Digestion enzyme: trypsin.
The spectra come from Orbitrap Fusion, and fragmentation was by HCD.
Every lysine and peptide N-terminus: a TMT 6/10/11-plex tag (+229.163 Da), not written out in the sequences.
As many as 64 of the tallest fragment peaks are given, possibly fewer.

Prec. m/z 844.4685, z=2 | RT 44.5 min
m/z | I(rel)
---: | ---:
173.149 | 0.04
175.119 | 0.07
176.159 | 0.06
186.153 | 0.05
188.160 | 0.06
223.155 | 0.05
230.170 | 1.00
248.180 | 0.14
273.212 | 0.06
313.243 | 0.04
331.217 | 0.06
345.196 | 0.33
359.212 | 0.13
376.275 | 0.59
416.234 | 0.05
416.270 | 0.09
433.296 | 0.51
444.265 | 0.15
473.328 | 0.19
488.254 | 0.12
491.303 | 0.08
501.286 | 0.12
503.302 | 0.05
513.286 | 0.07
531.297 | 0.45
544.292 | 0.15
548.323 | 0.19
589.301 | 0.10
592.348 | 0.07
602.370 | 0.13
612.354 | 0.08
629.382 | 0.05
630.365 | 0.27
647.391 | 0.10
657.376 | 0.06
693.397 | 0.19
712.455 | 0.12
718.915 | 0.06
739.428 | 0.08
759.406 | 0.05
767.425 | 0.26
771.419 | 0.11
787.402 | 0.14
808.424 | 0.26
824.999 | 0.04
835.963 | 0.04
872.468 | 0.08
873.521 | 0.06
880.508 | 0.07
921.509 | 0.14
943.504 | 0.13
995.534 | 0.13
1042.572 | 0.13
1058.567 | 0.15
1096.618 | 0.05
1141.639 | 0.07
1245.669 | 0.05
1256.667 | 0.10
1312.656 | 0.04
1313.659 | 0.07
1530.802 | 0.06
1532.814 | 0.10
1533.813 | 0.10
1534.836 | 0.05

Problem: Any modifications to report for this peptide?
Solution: None to report.

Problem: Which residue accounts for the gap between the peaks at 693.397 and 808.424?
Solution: The difference is 115.027, which corresponds to aspartate (D), residue mass 115.027.

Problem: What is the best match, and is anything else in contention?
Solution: DVSVHIDTTDK [firm, 99%]

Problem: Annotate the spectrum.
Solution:
230.170: cleaved tag
345.196: b1
376.275: y1
416.270: a2
444.265: b2
491.303: y2
503.302: a3
513.286: b3-H2O
531.297: b3
592.348: y3
602.370: a4
612.354: b4-H2O
630.365: b4
693.397: y4
739.428: a5
767.425: b5
808.424: y5
880.508: b6
921.509: y6
995.534: b7
1058.567: y7
1312.656: b10

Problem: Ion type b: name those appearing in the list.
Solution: b1, b2, b3, b4, b5, b6, b7 and b10.

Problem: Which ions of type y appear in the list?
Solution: y1, y2, y3, y4, y5, y6 and y7.